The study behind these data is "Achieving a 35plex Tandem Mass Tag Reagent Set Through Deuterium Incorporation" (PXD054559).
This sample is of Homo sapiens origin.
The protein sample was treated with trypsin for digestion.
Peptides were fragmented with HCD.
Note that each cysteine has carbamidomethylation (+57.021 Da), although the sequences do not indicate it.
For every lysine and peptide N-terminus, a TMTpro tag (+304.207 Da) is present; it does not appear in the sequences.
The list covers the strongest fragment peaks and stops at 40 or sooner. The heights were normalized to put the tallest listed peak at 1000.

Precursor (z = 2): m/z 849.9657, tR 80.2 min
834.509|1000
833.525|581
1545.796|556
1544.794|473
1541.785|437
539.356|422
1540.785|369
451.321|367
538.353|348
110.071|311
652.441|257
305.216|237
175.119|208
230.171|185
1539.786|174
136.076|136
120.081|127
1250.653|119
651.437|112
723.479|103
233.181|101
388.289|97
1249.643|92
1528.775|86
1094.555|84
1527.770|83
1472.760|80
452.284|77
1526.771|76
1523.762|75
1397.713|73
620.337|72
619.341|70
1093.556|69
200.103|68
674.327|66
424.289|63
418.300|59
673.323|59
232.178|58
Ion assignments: 175.119 y1, 452.284 b1, 424.289 a1, 120.081 imm F, 305.216 tag ion
Top hit: FGVSSVAEAMALGR [0.60]
Observed mass: 1697.917 Da